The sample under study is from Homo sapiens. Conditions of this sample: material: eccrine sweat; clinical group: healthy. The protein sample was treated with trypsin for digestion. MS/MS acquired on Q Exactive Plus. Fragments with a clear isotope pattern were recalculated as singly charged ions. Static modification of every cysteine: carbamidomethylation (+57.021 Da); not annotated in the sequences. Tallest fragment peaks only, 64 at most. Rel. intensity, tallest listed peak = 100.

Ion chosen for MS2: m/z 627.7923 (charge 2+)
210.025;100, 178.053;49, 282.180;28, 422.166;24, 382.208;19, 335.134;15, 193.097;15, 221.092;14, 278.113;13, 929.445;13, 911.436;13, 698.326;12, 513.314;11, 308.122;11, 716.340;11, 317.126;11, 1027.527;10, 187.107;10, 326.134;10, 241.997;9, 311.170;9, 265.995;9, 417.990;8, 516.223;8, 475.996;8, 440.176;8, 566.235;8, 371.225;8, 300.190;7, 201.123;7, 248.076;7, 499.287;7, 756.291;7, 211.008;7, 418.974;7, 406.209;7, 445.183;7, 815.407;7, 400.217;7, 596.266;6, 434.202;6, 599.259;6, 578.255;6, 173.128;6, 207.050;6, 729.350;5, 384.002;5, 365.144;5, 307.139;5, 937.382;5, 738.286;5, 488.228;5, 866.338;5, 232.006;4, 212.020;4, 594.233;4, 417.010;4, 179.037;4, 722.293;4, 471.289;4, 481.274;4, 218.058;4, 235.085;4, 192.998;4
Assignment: VSLAGACGVGGYGS
Confidence: 99%
Calculated monoisotopic mass: 1253.5710 Da
Error: -0.8 ppm
Matched intensity: 38%
Bonds covered: 8 of 13
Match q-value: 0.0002
Source protein: Keratin, type II cytoskeletal 5 (KRT5, P13647)
Order not fixed by the main ion series: V1-S2, G5-A6, Y12-S14
Annotation:
| m/z | ion |
|---|---|
| 282.180 | b3-H2O |
| 422.166 | y5-H2O |
| 335.134 | internal-GGYG |
| 278.113 | internal-GGY |
| 929.445 | b11 |
| 911.436 | b11-H2O |
| 698.326 | b8-H2O |
| 308.122 | y3-H2O |
| 716.340 | b8 |
| 317.126 | internal-CGV |
| 187.107 | b2 |
| 326.134 | y3 |
| 440.176 | y5 |
| 371.225 | b4 |
| 300.190 | b3 |
| 499.287 | b6 |
| 756.291 | y8 |
| 815.407 | b9 |
| 596.266 | y7 |
| 578.255 | y7-H2O |
| 365.144 | y4-H2O |
| 937.382 | y11-H2O |
| 738.286 | y8-H2O |
| 866.338 | y10-H2O |
| 471.289 | a6 |
| 481.274 | b6-H2O |